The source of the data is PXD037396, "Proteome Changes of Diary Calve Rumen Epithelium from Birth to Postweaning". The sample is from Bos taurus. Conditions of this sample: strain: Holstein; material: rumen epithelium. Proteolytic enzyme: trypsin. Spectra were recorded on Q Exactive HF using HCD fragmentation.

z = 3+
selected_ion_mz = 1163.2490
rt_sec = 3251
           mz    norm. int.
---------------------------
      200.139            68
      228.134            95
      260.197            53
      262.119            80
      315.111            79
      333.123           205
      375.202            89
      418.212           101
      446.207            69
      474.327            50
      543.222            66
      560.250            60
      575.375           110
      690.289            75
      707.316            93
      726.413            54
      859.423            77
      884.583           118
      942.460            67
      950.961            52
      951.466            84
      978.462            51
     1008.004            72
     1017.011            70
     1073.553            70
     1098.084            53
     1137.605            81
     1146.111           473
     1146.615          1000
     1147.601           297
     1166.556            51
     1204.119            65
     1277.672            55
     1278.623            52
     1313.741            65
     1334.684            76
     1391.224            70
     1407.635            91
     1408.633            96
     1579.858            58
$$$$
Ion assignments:
260.197,y2 +IK
474.327,y4 +TL
575.375,y5 +T
884.583,y8 +PLV
1313.741,y11 +HYE
1579.858,y13 +HQ(deam)
1098.084,y18(2+)
1146.615,y19(2+) +P
1204.119,y20(2+) +D
1277.672,y21(2+) +F
1334.684,y22(2+) +N
1391.224,y23(2+) +L
333.123,b3 +MSN
446.207,b4 +I
560.250,b5 +N
707.316,b6 +F
1407.635,b23(2+)
1137.605,y19-H2O(2+)
315.111,b3-H2O
543.222,b5-NH3
690.289,b6-NH3
418.212,a4
200.139,int NI-CO
228.134,int NI
262.119,int NF
375.202,int INF
Suggested sequence: MSNINFLNFDPPIEEFHQ(deam)HYEPLVTTLIK - 0.80 / MSNINFLN(deam)FDPPIEEFHQHYEPLVTTLIK - 0.10
The site of the modification is ambiguous.
Taxon: Bos taurus